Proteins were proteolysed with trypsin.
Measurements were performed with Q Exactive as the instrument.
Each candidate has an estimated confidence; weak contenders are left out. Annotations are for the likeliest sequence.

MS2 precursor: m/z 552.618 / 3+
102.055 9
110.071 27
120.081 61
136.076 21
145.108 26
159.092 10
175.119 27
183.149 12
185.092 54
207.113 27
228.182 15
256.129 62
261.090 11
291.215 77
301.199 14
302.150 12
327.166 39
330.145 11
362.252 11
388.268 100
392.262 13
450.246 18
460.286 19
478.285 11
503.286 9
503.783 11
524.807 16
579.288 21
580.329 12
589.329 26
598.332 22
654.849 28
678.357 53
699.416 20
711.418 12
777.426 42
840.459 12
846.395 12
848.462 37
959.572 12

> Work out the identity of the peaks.
102.06: immonium E; 120.08: immonium F; 145.11: intact tag; 291.22: y1; 330.15: b3-H2O; 388.27: y2; 460.29: y5²⁺; 524.81: y6²⁺; 580.33: y7-H2O²⁺; 589.33: y7²⁺; 654.85: y8²⁺

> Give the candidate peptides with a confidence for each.
(ac)-ASFMEEMQK(itraq4)PK(itraq4)
Conf.: 0.99
Close rivals: none

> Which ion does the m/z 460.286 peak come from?
Assignment for m/z 460.286: y5²⁺, i.e. the last 5 residues (MQKPK), charge 2+.